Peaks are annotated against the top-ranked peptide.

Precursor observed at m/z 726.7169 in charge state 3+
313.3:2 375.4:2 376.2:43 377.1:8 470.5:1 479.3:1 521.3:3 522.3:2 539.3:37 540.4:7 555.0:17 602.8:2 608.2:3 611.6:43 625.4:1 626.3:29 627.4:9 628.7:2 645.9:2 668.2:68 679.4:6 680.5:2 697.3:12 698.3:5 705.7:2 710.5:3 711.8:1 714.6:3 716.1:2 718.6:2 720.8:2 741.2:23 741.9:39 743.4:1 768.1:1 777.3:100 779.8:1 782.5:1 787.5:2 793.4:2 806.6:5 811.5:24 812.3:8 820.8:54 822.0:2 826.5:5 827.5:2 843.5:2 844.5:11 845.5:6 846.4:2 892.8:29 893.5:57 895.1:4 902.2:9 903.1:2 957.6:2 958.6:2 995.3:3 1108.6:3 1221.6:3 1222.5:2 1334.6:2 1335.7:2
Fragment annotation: 376.2 [y1 +K(+229.16)], 539.3 [y2 +Y], 626.3 [y3 +S], 697.3 [y4 +A], 844.5 [y5 +F], 995.3 [b7], 1108.6 [b8 +I], 555.0 [b8++], 1221.6 [b9 +L], 611.6 [b9++], 1334.6 [b10 +L], 668.2 [b10++], 741.2 [b11++ +F], 777.3 [b12++ +A], 820.8 [b13++ +S], 902.2 [b14++ +Y], 521.3 [y2-H2O], 679.4 [y4-H2O], 826.5 [y5-H2O], 811.5 [b13-H2O++], 892.8 [b14-H2O++], 377.1 [y1 M+1], 540.4 [y2 M+1], 627.4 [y3 M+1], 680.5 [y4-H2O M+1], 698.3 [y4 M+1], 845.5 [y5 M+1], 1222.5 [b9 M+1]
Proposed sequence: (+229.16)-MNSSC(+57.02)ADILLFASYK(+229.16)
Confidence in the match: very strong, 99%
Modified residues: a TMT 6/10/11-plex tag on the N-terminus, carbamidomethylation on C5 and a TMT 6/10/11-plex tag on K15
Elemental formula: C91[13C]8H158N20[15N]2O28S2
Calculated monoisotopic mass: 2177.1266 Da
Bond coverage: 8 of 14
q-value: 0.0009
Organism: Homo sapiens
Observed mass: 2177.129 Da
Residues whose order the peaks leave open: M1-D7

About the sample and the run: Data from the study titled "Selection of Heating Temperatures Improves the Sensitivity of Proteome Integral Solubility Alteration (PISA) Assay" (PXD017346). This sample is of Homo sapiens origin. Sample details: material: cell line lysate. Protein digestion was performed with trypsin. Acquisition details: instrument Orbitrap Fusion, fragmentation CID. Fragment tolerance: 0.5 m/z.